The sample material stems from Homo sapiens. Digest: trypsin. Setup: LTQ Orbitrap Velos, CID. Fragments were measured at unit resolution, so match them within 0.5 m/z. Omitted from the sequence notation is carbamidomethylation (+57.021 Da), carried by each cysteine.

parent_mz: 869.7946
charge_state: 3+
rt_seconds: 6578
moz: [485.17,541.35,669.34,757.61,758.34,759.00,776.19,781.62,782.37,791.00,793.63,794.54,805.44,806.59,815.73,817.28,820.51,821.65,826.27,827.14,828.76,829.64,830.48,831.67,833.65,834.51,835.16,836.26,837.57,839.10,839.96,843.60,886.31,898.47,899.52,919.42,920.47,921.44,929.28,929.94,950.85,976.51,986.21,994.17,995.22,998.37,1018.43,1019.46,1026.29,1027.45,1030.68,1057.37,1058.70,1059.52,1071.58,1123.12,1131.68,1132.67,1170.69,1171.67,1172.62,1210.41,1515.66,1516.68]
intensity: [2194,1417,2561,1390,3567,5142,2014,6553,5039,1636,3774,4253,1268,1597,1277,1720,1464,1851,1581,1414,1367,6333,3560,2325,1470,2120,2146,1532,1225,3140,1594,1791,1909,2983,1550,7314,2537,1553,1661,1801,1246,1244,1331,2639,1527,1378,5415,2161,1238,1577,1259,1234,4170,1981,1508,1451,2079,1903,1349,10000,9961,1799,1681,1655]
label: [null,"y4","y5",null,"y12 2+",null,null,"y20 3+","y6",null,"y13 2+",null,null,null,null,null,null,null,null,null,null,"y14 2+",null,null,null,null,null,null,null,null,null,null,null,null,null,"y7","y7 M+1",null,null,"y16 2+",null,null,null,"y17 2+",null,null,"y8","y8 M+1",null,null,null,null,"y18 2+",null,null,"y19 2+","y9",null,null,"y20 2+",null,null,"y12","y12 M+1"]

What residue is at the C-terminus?
Arginine [R].

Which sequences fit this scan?
EK(+8.01)PEEESLAAPTWLVHLQQVER(+10.01), very strong, 99%